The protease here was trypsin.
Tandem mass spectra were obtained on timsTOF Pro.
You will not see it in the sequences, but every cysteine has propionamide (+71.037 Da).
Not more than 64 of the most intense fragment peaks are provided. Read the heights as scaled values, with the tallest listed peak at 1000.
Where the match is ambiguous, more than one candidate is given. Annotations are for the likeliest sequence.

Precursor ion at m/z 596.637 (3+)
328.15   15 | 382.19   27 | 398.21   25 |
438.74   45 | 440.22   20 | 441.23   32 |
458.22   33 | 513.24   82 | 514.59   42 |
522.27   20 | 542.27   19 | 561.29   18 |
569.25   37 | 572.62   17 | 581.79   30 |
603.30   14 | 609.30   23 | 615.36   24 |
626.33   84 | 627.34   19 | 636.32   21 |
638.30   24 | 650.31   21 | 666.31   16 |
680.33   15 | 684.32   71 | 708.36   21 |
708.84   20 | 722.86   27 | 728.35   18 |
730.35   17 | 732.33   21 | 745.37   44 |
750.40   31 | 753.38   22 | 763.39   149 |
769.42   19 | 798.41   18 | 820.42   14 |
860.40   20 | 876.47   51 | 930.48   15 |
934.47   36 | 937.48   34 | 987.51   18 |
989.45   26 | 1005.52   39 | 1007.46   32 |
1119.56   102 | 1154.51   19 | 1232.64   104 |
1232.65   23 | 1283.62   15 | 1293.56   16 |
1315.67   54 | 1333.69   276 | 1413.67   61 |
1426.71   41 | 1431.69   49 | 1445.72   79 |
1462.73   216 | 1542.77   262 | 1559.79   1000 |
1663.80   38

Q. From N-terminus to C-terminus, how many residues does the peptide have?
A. Peptide length = 15 residues.

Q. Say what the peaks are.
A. [(398.21, "y3 +HNK"), (513.24, "y4 +D"), (626.33, "y5 +L"), (763.39, "y6 +H"), (382.19, "y6²⁺"), (876.47, "y7 +L"), (438.74, "y7²⁺"), (1005.52, "y8 +E"), (1119.56, "y9 +N"), (1232.64, "y10 +L"), (1333.69, "y11 +T"), (1462.73, "y12 +E"), (1559.79, "y13 +P"), (581.79, "b10²⁺"), (609.30, "y5-NH3"), (745.37, "y6-H2O"), (987.51, "y8-H2O"), (1315.67, "y11-H2O"), (722.86, "y12-H2O²⁺"), (1542.77, "y13-NH3"), (328.15, "internal PET"), (441.23, "internal LPET"), (458.22, "internal ETLN"), (684.32, "internal PETLNE")]

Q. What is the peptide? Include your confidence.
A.
1. DLPETLNELHLDHNK: confident, 99%

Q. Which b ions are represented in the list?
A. b10.

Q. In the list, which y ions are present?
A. y3, y4, y5, y6, y7, y8, y9, y10, y11, y12 and y13.

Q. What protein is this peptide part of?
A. Biglycan (BGN, P21810), residues 226 to 240.